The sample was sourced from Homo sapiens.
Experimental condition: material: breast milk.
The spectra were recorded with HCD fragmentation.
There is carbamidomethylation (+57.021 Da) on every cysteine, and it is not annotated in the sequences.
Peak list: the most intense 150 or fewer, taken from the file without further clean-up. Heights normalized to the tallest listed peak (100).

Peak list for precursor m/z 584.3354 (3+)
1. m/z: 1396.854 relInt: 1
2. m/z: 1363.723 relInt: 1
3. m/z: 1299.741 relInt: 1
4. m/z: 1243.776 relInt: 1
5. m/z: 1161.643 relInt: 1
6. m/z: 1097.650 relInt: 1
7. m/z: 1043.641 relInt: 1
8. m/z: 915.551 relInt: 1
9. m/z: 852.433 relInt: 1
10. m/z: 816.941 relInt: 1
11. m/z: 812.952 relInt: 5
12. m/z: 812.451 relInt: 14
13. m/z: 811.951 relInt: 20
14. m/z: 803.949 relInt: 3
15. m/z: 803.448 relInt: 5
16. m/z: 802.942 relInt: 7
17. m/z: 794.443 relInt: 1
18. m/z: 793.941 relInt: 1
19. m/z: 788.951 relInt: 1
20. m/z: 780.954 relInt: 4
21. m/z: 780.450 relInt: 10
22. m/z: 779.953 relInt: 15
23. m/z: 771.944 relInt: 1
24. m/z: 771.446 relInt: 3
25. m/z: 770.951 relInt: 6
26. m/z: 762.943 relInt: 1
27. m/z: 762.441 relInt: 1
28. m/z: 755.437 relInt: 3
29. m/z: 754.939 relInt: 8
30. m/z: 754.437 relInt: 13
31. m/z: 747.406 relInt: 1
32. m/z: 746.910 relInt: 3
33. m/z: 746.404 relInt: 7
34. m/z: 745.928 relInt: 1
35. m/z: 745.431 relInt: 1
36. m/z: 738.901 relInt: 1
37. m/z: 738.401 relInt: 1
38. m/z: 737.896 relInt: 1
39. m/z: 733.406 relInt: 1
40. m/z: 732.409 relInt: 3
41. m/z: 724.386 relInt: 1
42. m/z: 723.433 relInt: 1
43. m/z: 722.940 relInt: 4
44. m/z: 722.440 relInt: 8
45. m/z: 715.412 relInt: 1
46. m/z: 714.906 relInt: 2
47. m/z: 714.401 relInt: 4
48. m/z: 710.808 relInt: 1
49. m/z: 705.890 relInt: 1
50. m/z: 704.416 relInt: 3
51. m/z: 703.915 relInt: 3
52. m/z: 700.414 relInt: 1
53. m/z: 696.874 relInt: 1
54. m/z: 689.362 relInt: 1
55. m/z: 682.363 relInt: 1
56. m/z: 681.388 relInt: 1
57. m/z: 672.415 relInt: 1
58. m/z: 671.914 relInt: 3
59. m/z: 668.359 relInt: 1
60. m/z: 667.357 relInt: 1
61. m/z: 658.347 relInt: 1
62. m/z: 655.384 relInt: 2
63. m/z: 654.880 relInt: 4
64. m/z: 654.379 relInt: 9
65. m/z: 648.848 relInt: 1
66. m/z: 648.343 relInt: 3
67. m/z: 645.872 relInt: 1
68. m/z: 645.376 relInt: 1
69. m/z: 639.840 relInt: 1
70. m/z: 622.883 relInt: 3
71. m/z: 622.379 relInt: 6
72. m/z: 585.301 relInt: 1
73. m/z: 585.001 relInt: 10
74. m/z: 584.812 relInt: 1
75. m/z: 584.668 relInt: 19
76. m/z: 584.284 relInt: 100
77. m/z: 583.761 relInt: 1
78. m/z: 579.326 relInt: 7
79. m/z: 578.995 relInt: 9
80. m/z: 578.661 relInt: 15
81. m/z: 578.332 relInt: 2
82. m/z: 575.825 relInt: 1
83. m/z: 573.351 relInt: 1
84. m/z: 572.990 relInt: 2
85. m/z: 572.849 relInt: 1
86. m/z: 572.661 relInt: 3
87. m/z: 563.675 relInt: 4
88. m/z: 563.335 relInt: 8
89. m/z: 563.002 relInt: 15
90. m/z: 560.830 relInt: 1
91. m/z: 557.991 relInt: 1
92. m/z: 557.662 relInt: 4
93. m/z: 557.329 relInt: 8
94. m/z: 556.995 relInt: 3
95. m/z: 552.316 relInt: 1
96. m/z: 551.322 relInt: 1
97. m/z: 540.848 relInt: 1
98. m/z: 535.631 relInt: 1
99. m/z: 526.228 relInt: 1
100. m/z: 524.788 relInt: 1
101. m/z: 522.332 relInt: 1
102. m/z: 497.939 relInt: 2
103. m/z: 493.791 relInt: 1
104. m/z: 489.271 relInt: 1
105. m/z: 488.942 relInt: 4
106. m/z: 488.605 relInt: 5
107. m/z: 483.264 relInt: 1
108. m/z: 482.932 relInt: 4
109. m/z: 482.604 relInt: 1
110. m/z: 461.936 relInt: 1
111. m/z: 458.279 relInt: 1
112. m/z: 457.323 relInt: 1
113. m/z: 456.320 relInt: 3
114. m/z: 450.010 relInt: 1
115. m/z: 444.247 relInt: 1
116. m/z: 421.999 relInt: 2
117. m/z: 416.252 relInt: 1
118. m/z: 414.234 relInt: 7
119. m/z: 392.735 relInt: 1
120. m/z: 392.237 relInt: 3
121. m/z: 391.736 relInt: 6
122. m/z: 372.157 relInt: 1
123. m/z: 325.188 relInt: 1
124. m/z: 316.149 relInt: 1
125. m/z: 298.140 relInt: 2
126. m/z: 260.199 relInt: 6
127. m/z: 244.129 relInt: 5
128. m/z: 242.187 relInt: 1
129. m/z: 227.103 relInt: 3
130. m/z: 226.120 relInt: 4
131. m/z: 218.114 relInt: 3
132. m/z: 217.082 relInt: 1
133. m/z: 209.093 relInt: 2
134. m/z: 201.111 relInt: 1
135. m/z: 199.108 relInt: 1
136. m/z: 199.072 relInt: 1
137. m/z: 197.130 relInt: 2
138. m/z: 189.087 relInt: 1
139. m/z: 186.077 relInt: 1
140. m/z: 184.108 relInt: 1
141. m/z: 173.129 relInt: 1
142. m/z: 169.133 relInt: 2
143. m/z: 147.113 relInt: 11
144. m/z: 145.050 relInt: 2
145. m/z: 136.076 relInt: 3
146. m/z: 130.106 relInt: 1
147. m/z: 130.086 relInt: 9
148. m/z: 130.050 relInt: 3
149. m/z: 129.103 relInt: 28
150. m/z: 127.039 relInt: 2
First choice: KDTVYTKGRVM[Oxidation]PVLK (prob. 99%)
PTMs: oxidation on M11
Elemental formula: C78H135N21O22S
Monoisotopic mass: 1749.9811 Da
Precursor mass error: +1.9 ppm
Intensity explained: 56%
Bond coverage: 11 of 14
Protein match: Beta-casein (CSN2, P05814)
Species: Homo sapiens
Observed mass: 1749.984 Da
Peak annotations: y1-H2O at 129.103, y1-NH3 at 130.086, y1-H2O 13C at 130.106, immonium Y at 136.076, y1 at 147.113, internal-PV-CO at 169.133, internal-DT-CO at 189.087, internal-PV at 197.130, internal-DT-H2O at 199.072, internal-DT at 217.082, b2-H2O at 226.120, b2-NH3 at 227.103, y2-H2O at 242.187, b2 at 244.129, y2 at 260.199, internal-DTV-H2O at 298.140, internal-DTV at 316.149, a4 at 416.252, b4 at 444.247, y4 at 456.320, y4 13C at 457.323, y8++ at 458.279, y10-CH4SO++ at 540.848, parent-CH4SO+++ at 563.002, parent-CH4SO+++ 13C at 563.335, y10++ at 572.849, y10++ 13C at 573.351, parent-H2O+++ at 578.332, parent-NH3+++ at 578.661, parent-NH3+++ 13C at 578.995, parent-NH3+++ 13C2 at 579.326, y11-CH4SO++ at 622.379, y11-CH4SO++ 13C at 622.883, y11-H2O++ at 645.376, y11-H2O++ 13C at 645.872, b11++ at 648.343, b11++ 13C at 648.848, y11++ at 654.379, y11++ 13C at 654.880, y11++ 13C2 at 655.384, y12-CH4SO++ at 671.914, y12-CH4SO++ 13C at 672.415, b12++ at 696.874, y12++ at 703.915, y12++ 13C at 704.416, y13-CH4SO++ at 722.440, y13-CH4SO++ 13C at 722.940, b13-NH3++ at 737.896, b13-NH3++ 13C at 738.401, b13-NH3++ 13C2 at 738.901, y13-H2O++ at 745.431, y13-H2O++ 13C at 745.928, b13++ at 746.404, b13++ 13C at 746.910, b13++ 13C2 at 747.406, y13++ at 754.437, y13++ 13C at 754.939, y13++ 13C2 at 755.437, y14-CH4SO++ at 779.953, y14-CH4SO++ 13C at 780.450, y14-CH4SO++ 13C2 at 780.954, b14-H2O++ at 793.941, b14-H2O++ 13C at 794.443, b14++ at 802.942, b14++ 13C at 803.448, b14++ 13C2 at 803.949, y14++ at 811.951, y14++ 13C at 812.451, y14++ 13C2 at 812.952, y8 at 915.551, y9 at 1043.641